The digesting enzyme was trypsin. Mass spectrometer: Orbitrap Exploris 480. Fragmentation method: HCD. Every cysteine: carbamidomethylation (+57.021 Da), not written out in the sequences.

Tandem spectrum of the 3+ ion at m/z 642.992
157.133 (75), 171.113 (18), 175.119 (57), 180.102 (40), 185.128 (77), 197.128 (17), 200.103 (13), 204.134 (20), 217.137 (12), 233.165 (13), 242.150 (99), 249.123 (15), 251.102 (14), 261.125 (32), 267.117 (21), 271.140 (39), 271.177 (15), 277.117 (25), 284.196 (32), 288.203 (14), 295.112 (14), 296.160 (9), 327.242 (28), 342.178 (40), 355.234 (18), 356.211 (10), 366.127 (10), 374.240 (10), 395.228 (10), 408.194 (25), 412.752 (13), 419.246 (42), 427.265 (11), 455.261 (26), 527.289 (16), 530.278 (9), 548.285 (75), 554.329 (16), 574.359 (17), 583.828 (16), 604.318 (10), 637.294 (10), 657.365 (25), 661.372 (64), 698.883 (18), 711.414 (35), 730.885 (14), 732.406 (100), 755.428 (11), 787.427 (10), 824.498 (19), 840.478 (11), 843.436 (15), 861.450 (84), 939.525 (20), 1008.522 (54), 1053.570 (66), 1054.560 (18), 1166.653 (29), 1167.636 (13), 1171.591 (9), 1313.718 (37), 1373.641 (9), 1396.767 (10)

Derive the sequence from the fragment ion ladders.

The 3+ precursor at m/z 642.992 corresponds to a neutral mass of 1925.954 Da.

y ladder, read from the C-terminal end, beginning with water plus a proton (19.018):
y1 175.119: +156.101 = R
y2 288.203: +113.084 = L/I
y3 419.246: +131.043 = M
y4 548.285: +129.039 = E
y5 661.372: +113.087 = L/I
y6 732.406: +71.034 = A
y7 861.450: +129.044 = E
y8 1008.522: +147.072 = F
y9 1171.591: +163.069 = Y
y11 1373.641: +202.050 = perhaps D + S (order unknown)
End of the y ladder to MH+: 553.32 = residues not identified by this step

Reading from the N-terminal end, the b series starts at a proton (1.007):
b? 271.140: +270.133 = perhaps N + R (order unknown)
b? 342.178: +71.038 = A
b? 455.261: +113.083 = L/I
b? 554.329: +99.068 = V

From these steps alone: <270.133>ALV<202.050>YFEALEMLR. L = Leu or Ile.

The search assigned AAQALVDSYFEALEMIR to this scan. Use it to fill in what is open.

AAQ weighs 270.133, for the gap of 270.133.
DS weighs 202.059, for the gap of 202.050.
Peptide mass: 1925.956 Da (calculated).

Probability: 0.99
Assignments: 175.119 [y1+], 271.140 [b3+], 271.177 [y2-NH3+], 284.196 [int ALV], 288.203 [y2+], 342.178 [b4+], 366.127 [int DSY], 419.246 [y3+], 427.265 [a5+], 455.261 [b5+], 530.278 [y4-H2O+], 548.285 [y4+], 554.329 [b6+], 661.372 [y5+], 732.406 [y6+], 843.436 [y7-H2O+], 861.450 [y7+], 1008.522 [y8+], 1171.591 [y9+], 1373.641 [y11+]